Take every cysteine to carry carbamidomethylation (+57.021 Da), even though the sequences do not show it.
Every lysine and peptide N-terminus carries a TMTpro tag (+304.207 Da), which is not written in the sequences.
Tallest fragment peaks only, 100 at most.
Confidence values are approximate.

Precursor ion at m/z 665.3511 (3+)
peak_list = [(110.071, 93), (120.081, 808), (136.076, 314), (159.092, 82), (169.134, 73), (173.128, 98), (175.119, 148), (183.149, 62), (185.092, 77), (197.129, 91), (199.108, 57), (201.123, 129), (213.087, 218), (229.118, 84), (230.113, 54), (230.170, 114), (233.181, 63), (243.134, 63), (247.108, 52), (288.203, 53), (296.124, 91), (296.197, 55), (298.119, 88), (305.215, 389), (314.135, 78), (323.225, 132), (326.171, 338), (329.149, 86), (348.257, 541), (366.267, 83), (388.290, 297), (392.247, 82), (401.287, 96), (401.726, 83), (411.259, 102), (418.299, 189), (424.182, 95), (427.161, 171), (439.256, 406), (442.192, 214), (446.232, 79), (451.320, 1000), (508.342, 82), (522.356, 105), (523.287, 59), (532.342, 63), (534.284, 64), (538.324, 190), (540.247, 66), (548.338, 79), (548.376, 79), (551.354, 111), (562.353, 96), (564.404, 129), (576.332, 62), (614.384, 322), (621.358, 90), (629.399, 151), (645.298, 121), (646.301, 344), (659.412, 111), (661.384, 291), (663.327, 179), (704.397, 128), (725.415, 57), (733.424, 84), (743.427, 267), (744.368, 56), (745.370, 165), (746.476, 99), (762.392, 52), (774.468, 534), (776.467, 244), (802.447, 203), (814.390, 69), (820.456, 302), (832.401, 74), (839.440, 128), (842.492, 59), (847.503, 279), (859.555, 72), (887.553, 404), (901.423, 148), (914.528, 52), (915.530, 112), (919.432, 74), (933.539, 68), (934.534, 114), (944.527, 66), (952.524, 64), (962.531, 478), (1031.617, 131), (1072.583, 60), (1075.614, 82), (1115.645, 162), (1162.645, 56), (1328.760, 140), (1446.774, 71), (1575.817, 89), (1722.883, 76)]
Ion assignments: none
Proposed sequence: unknown
Measured neutral mass: 1993.031 Da

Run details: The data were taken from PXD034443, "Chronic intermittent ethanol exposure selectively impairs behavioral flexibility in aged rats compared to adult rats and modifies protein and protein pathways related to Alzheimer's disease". The origin of the sample is Rattus norvegicus. Sample details: material: hippocampus; time: aged (70 weeks old at start); tmt mix: ethanol gavage and water gavage rats; fraction: 3. Proteolysis was carried out with trypsin. Instrument used: Q Exactive HF.